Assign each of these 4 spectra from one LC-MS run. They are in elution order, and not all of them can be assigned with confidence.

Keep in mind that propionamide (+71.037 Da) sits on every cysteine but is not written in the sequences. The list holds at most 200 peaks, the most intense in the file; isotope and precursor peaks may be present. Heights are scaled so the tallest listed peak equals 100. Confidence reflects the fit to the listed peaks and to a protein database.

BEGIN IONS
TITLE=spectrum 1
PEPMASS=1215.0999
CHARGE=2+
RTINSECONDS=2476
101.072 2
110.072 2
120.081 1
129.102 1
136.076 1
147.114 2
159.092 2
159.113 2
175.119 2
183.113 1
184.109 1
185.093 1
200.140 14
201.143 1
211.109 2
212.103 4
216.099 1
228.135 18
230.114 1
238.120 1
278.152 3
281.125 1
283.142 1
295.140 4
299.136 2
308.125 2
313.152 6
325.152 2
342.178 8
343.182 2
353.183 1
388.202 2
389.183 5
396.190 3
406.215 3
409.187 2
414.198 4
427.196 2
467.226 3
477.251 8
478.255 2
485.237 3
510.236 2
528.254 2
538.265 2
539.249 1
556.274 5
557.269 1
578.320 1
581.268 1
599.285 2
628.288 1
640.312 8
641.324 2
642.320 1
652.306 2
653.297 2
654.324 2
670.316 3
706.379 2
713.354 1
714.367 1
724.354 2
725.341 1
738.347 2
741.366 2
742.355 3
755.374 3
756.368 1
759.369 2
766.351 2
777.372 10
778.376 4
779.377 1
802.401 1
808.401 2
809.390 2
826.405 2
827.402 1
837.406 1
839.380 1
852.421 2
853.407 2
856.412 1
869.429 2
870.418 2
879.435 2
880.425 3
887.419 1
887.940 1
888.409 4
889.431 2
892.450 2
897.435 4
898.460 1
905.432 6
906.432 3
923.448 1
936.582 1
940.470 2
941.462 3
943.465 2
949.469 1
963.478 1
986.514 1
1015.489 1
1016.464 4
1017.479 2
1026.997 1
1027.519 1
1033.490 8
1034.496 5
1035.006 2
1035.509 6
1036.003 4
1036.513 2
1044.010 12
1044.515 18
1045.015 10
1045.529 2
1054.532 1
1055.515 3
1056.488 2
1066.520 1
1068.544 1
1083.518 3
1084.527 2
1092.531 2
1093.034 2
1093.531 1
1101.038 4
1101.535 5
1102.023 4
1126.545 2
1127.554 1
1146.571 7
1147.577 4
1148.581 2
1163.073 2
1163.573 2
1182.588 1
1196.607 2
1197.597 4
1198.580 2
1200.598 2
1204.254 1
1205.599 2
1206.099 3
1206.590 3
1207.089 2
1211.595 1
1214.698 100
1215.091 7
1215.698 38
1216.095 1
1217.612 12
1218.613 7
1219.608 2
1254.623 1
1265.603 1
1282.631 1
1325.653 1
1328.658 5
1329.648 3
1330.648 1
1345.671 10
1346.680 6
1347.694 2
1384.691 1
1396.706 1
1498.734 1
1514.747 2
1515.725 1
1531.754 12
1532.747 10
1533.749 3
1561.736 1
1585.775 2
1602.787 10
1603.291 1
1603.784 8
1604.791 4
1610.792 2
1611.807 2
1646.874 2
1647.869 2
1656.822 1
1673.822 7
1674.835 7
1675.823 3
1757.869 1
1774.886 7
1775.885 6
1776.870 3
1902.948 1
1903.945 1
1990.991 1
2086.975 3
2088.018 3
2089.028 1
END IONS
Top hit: NINPSQTAAWQALQQHYAQMK via the M+1 peak
Chance of being right: 99%
Modifications: none
Formula: C106H162N32O32S
Neutral mass: 2428.185 Da (M+1 peak)
Stretches of unproven order: N1-I2, P4-S5
Fragment matches: 228.14: b2 | 1044.52: y18++ isotope | 200.14: a2 | 1044.01: y18++ | 1217.61: y10 | 1531.75: y12 | 1532.75: y12 isotope | 1045.02: y18++ 2nd isotope | 1602.79: y13 | 1345.67: y11 | 777.37: y6 | 1033.49: y8 | 1603.78: y13 isotope | 477.25: y4 | 640.31: y5 | 342.18: b3 | 1146.57: y9 | 1673.82: y14 | 1674.84: y14 isotope | 1218.61: y10 isotope | 1774.89: y15 | 905.43: y7 | 1346.68: y11 isotope | 1035.51: y18-NH3++ | 1775.89: y15 isotope | 313.15: internal-PSQ | 1328.66: y11-NH3 | 1101.54: y19++ isotope | 1034.50: y8 isotope | 556.27: internal-PSQTAA | 389.18: y3-NH3 | 1147.58: y9 isotope | 212.10: internal-NP | 295.14: internal-PSQ-H2O | 778.38: y6 isotope | 1101.04: y19++ | 888.41: y7-NH3 | 1016.46: y8-NH3 | 1604.79: y13 2nd isotope | 414.20: internal-PSQT | 897.44: b9 | 1036.00: y18-NH3++ isotope | 278.15: y2 | 880.43: b9-NH3 | 1533.75: y12 2nd isotope | 755.37: b7 | 1206.59: prec-H2O++ 2nd isotope | 406.22: y3 | 906.43: y7 isotope | 1206.10: prec-H2O++ isotope | 485.24: internal-PSQTA | 1083.52: b10 | 1219.61: y10 2nd isotope | 826.41: b8 | 101.07: imm Q | 427.20: internal-NPSQ | 1036.51: y18-NH3++ 2nd isotope | 1200.60: y10-NH3 | 1092.53: y19-NH3++ | 325.15: b3-NH3 | 478.26: y4 isotope | 1347.69: y11 2nd isotope | 1207.09: prec-H2O++ 3rd isotope | 110.07: imm H | 211.11: b2-NH3 | 808.40: b8-H2O | 1205.60: prec-H2O++ | 943.47: y16-NH3++ | 1093.03: y19-NH3++ isotope | 809.39: b8-NH3 | 1148.58: y9 2nd isotope | 1585.78: y13-NH3 | 299.14: internal-NPS | 1084.53: b10 isotope | 147.11: y1 | 879.44: b9-H2O | 388.20: y3-H2O | 738.35: b7-NH3 | 343.18: b3 isotope | 159.09: imm W | 654.32: b6 | 185.09: internal-PS | 1093.53: y19-NH3++ 2nd isotope | 827.40: b8 isotope | 136.08: imm Y | 201.14: a2 isotope | 129.10: y1-H2O | 230.11: internal-QT | 1903.95: y16 isotope | 1282.63: b12 | 281.13: internal-NPS-H2O | 1254.62: a12 | 837.41: y14++ | 1211.60: b11 | 1265.60: b12-NH3 | 1902.95: y16 | 887.94: y15++ | 779.38: y6 2nd isotope | 184.11: internal-NP-CO | 216.10: internal-SQ

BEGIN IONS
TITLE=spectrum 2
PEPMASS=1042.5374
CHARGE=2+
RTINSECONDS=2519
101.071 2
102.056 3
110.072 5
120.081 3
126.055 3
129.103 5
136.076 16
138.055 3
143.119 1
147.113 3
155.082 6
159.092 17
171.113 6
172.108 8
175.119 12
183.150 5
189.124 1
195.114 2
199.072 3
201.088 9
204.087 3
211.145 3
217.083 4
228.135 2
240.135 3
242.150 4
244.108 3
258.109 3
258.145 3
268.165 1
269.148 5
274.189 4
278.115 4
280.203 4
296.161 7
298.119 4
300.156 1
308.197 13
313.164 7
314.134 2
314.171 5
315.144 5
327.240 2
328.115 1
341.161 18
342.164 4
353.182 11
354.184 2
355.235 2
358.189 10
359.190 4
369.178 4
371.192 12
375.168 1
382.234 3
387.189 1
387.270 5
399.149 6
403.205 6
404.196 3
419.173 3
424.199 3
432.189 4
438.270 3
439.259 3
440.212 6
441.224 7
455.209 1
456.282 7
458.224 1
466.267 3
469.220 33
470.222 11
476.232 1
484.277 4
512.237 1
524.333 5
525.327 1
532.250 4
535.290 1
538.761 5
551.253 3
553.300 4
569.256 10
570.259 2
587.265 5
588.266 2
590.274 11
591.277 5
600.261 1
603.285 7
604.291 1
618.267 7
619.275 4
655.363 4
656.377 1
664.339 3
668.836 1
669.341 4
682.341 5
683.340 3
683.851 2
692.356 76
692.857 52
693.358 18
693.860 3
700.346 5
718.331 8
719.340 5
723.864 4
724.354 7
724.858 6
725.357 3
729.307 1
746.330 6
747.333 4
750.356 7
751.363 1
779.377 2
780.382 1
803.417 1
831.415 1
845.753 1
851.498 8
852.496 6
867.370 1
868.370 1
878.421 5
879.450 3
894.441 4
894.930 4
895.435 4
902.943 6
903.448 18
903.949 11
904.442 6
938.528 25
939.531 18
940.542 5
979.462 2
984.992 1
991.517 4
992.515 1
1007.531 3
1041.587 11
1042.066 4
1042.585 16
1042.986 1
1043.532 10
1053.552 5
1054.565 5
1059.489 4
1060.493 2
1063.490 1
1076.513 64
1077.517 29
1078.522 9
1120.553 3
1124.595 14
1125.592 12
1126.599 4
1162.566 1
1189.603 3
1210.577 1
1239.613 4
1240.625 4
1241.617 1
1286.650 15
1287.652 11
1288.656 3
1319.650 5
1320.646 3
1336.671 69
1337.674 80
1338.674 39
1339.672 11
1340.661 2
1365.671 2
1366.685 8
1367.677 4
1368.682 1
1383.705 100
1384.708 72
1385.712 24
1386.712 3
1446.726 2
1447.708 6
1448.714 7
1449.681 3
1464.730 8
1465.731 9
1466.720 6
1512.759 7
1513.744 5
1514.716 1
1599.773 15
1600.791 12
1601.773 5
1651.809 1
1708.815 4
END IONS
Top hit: EALGLSEPPIPTQFAENNR via the M+1 peak
Chance of being right: 45%
Competing matches: EALGLSEPPLPTQFAENNR via the M+1 peak 45%
I/L variants: identical fragment masses.
Neutral mass: 2083.060 Da (M+1 peak)
Fragment matches under the best match: 1383.71: y12 | 692.36: y12++ | 1384.71: y12 isotope | 1076.51: y9 | 692.86: y12++ isotope | 1077.52: y9 isotope | 1385.71: y12 2nd isotope | 693.36: y12++ 2nd isotope | 1599.77: y14 | 1286.65: y11 | 308.20: internal-PPI | 175.12: y1 | 371.19: b4 | 353.18: b4-H2O | 1287.65: y11 isotope | 1078.52: y9 2nd isotope | 201.09: b2 | 1366.69: y12-NH3 | 1512.76: y13 | 296.16: b3-H2O | 456.28: a5 | 603.29: y5 | 750.36: y6 | 403.21: y3 | 878.42: y7 | 538.76: y9++ | 682.34: b7-H2O | 700.35: b7 | 553.30: b6-H2O | 532.25: y4 | 484.28: b5 | 242.15: internal-ALG | 1367.68: y12-NH3 isotope | 1059.49: y9-NH3 | 683.34: b7-H2O isotope | 1386.71: y12 3rd isotope | 120.08: imm F | 1007.53: b10 | 1288.66: y11 2nd isotope | 466.27: b5-H2O | 1189.60: y10 | 240.14: internal-GLS-H2O | 258.15: internal-GLS | 102.06: a1 | 693.86: y12++ 3rd isotope | 354.18: b4-H2O isotope | 101.07: imm Q | 1060.49: y9-NH3 isotope | 979.46: y8 | 683.85: y12-NH3++ | 355.24: internal-ALGL | 314.13: internal-SEP | 387.19: internal-GLSE | 1368.68: y12-NH3 2nd isotope | 604.29: y5 isotope | 751.36: y6 isotope

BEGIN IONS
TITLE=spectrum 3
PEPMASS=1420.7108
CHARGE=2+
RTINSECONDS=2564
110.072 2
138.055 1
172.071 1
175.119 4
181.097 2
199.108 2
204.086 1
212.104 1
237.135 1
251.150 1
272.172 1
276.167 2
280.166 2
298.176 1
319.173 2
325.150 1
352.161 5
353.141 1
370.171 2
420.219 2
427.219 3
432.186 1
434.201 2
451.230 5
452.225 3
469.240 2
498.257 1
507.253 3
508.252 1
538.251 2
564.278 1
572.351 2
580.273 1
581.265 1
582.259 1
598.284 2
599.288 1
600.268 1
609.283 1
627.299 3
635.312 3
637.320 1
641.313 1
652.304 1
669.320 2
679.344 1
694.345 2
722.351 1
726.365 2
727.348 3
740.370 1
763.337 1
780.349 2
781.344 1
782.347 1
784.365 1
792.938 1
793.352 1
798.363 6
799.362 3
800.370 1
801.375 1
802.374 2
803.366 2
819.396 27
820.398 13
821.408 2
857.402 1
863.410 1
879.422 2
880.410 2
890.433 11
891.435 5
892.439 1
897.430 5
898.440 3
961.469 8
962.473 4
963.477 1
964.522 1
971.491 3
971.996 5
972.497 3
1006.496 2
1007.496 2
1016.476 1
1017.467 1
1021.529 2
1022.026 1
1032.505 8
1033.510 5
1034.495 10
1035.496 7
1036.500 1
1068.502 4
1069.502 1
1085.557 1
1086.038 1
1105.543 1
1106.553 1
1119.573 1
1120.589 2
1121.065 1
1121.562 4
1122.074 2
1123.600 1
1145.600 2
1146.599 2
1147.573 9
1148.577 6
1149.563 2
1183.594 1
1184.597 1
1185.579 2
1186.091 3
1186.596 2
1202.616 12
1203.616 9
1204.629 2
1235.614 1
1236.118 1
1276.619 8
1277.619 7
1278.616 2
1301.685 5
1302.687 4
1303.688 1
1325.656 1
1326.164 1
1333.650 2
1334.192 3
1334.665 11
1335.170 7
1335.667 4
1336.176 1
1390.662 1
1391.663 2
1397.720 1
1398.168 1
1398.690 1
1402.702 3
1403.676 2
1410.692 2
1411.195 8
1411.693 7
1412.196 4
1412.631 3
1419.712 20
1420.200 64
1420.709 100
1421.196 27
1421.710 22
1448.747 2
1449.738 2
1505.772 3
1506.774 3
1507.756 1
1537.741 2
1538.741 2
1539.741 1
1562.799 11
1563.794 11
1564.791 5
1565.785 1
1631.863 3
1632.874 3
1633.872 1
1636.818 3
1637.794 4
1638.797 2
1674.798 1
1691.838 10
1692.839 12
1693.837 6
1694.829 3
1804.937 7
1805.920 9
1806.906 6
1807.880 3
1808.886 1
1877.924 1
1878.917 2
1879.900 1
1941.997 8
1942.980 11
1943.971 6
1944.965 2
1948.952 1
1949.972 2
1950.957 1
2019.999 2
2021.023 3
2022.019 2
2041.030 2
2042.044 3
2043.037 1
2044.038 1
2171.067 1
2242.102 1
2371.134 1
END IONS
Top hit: GNPTVEAEVHLEGGFVGLAAAPSGASTGSR via the M+2 peak
Chance of being right: 99%
Modifications: none
Formula: C121H192N36O43
Neutral mass: 2839.407 Da (M+2 peak)
Stretches of unproven order: G1-N2, P3-T4, G24-A25, G28-S29
Fragment matches: 819.40: y9 | 1419.71: prec++ | 820.40: y9 isotope | 1692.84: y19 isotope | 1202.62: y14 | 1563.79: y18 isotope | 1562.80: y18 | 890.43: y10 | 1334.67: b13 isotope | 1034.50: b10 | 1691.84: y19 | 1203.62: y14 isotope | 1147.57: b11 | 1032.51: y12 | 1411.20: prec-NH3++ | 961.47: y11 | 1942.00: y21 | 1276.62: b12 | 1804.94: y20 | 1035.50: b10 isotope | 1277.62: b12 isotope | 1411.69: prec-NH3++ isotope | 798.36: b8 | 1148.58: b11 isotope | 1693.84: y19 2nd isotope | 451.23: b5-H2O | 1033.51: y12 isotope | 352.16: b4-H2O | 1564.79: y18 2nd isotope | 891.44: y10 isotope | 972.00: y21++ isotope | 1301.69: y15 | 897.43: b9 | 1335.67: b13 2nd isotope | 175.12: y1 | 1302.69: y15 isotope | 1121.56: y24++ isotope | 962.47: y11 isotope | 1412.20: prec-NH3++ 2nd isotope | 1506.77: y17 isotope | 427.22: internal-PTVE | 627.30: internal-PTVEAE | 1636.82: b16 | 971.49: y21++ | 1694.83: y19 3rd isotope | 507.25: y5 | 799.36: b8 isotope | 1505.77: y17 | 898.44: b9 isotope | 2042.04: y22 isotope | 972.50: y21++ 2nd isotope | 635.31: y7 | 1186.09: y25++ isotope | 110.07: imm H | 370.17: b4 | 1538.74: b15 isotope | 1204.63: y14 2nd isotope | 821.41: y9 2nd isotope | 880.41: b9-NH3 | 1145.60: y13 | 669.32: b7 | 598.28: b6 | 1537.74: b15 | 1278.62: b12 2nd isotope | 1006.50: a10 | 1186.60: y25++ 2nd isotope | 280.17: internal-PTV-H2O | 199.11: internal-PT | 1448.75: y16 | 1333.65: b13 | 1146.60: y13 isotope | 2020.00: b21 | 181.10: internal-PT-H2O | 1391.66: b14 isotope | 1007.50: a10 isotope | 469.24: b5 | 879.42: b9-H2O | 802.37: y9-NH3 | 2041.03: y22 | 420.22: y4 | 780.35: b8-H2O | 1185.58: y25++ | 319.17: y3 | 1878.92: b19 isotope | 1410.69: prec-H2O++ | 498.26: internal-PTVEA | 2043.04: y22 2nd isotope | 1877.92: b19 | 892.44: y10 2nd isotope | 1390.66: b14 | 1184.60: y14-H2O | 1674.80: y19-NH3 | 1121.07: y24++ | 508.25: y5 isotope | 963.48: y11 2nd isotope | 1036.50: b10 2nd isotope | 801.38: y9-H2O | 1326.16: y28-NH3++ isotope | 172.07: b2 | 1565.79: y18 3rd isotope | 1325.66: y28-NH3++ | 1119.57: a11 | 353.14: b4-NH3 | 1017.47: b10-NH3 | 251.15: internal-HL | 237.14: internal-VH | 599.29: b6 isotope | 800.37: b8 2nd isotope | 298.18: internal-PTV | 1303.69: y15 2nd isotope | 1539.74: b15 2nd isotope | 212.10: internal-NP | 1016.48: b10-H2O | 1085.56: y23++ | 722.35: y8 | 580.27: b6-H2O | 2044.04: y22 3rd isotope

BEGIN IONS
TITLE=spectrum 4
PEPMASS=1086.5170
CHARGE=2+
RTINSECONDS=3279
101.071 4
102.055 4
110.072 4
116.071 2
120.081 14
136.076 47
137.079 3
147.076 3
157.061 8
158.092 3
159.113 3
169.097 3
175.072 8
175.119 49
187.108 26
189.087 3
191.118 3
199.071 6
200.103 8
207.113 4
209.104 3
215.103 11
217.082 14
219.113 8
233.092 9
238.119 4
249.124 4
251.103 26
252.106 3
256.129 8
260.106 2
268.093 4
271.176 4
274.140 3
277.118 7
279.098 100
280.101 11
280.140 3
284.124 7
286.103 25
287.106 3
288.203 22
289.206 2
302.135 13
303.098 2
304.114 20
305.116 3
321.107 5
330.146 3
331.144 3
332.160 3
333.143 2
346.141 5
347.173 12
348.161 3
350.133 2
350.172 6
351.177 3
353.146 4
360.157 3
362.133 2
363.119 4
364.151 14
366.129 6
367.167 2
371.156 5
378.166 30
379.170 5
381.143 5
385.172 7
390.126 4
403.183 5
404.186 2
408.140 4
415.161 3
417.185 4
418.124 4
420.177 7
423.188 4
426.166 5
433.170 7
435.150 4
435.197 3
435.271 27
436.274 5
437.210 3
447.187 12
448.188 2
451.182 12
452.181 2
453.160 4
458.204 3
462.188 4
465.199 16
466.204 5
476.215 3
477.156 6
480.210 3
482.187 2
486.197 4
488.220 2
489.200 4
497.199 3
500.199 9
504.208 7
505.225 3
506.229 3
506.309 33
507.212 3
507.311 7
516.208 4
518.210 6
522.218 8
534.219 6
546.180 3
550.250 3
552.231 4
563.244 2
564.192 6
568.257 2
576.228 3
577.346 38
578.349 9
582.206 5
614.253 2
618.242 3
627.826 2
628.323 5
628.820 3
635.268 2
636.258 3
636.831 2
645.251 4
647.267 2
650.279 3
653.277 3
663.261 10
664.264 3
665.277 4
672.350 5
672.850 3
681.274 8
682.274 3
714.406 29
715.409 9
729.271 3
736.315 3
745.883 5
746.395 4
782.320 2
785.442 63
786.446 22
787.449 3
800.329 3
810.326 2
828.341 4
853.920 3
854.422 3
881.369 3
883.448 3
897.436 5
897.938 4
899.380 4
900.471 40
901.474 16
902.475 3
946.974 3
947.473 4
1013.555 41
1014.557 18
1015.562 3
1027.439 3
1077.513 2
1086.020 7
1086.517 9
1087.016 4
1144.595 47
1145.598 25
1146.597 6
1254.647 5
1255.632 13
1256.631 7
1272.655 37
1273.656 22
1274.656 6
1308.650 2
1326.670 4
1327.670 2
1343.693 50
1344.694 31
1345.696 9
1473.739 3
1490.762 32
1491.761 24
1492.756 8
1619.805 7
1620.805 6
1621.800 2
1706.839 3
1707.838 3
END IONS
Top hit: YDVSSEFAQMLDAHAAFLR via the M+1 peak
Chance of being right: 99%
Modifications: none
Formula: C97H143N25O30S
Neutral mass: 2171.019 Da (M+1 peak)
Stretches of unproven order: Y1-D2
Fragment matches: 279.10: b2 | 785.44: y7 | 1343.69: y12 | 175.12: y1 | 136.08: imm Y | 1144.60: y10 | 1013.56: y9 | 900.47: y8 | 577.35: y5 | 1272.66: y11 | 506.31: y4 | 1490.76: y13 | 1344.69: y12 isotope | 378.17: b3 | 714.41: y6 | 435.27: y3 | 187.11: internal-VS | 251.10: a2 | 1145.60: y10 isotope | 286.10: internal-SSE-H2O | 1491.76: y13 isotope | 288.20: y2 | 1273.66: y11 isotope | 786.45: y7 isotope | 304.11: internal-SSE | 1014.56: y9 isotope | 901.47: y8 isotope | 465.20: b4 | 364.15: internal-SEF | 217.08: internal-SE | 120.08: imm F | 302.14: internal-DVS | 1255.63: y11-NH3 | 447.19: b4-H2O | 451.18: internal-SSEF | 347.17: internal-FAQ | 280.10: b2 isotope | 215.10: internal-DV | 663.26: b6-H2O | 1345.70: y12 2nd isotope | 715.41: y6 isotope | 578.35: y5 isotope | 1086.52: prec++ isotope | 200.10: internal-AQ | 175.07: internal-SS | 681.27: b6 | 219.11: internal-FA | 157.06: internal-SS-H2O | 1492.76: y13 2nd isotope | 256.13: internal-VSS-H2O | 277.12: internal-EF | 284.12: internal-DVS-H2O | 507.31: y4 isotope | 1619.81: y14 | 1086.02: prec++ | 1256.63: y11-NH3 isotope | 1146.60: y10 2nd isotope | 1274.66: y11 2nd isotope | 534.22: b5-H2O | 1620.81: y14 isotope | 350.17: a3 | 199.07: internal-SE-H2O | 745.88: y13++ | 346.14: internal-SEF-H2O | 672.35: y12++ | 436.27: y3 isotope | 403.18: internal-VSSE | 628.32: y11-NH3++ | 897.44: y16++ | 1254.65: y11-H2O | 379.17: b3 isotope | 466.20: b4 isotope | 897.94: y16++ isotope | 101.07: imm Q | 271.18: y2-NH3 | 1087.02: prec++ 2nd isotope | 828.34: b7 | 552.23: b5 | 899.38: b8 | 1326.67: y12-NH3 | 110.07: imm H | 102.06: imm E | 249.12: internal-EF-CO | 947.47: y17++ isotope | 147.08: internal-SS-CO | 159.11: internal-VS-CO | 1706.84: y15 | 158.09: y1-NH3 | 853.92: y15++ | 209.10: internal-AH | 1015.56: y9 2nd isotope | 360.16: b3-H2O | 331.14: internal-AQM | 191.12: internal-FA-CO | 137.08: imm Y isotope | 305.12: internal-SSE isotope | 1027.44: b9 | 946.97: y17++ | 280.14: internal-AHA | 1473.74: y13-NH3 | 169.10: internal-VS-H2O | 787.45: y7 2nd isotope | 476.22: internal-EFAQ | 881.37: b8-H2O | 854.42: y15++ isotope | 274.14: internal-VSS | 672.85: y12++ isotope | 902.48: y8 2nd isotope | 351.18: internal-AHAA | 664.26: b6-H2O isotope | 1707.84: y15 isotope | 653.28: a6 | 628.82: y11-NH3++ isotope | 883.45: y8-NH3 | 287.11: internal-SSE-H2O isotope | 252.11: a2 isotope | 189.09: internal-SE-CO | 682.27: b6 isotope | 627.83: y11-H2O++ | 404.19: internal-VSSE isotope | 260.11: internal-QM | 488.22: internal-QMLD | 1327.67: y12-NH3 isotope | 810.33: b7-H2O | 448.19: b4-H2O isotope | 1077.51: prec-NH3++ | 452.18: internal-SSEF isotope | 1621.80: y14 2nd isotope | 289.21: y2 isotope | 636.83: y11++

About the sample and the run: Digestion of the proteins employed trypsin. The instrument was Q Exactive.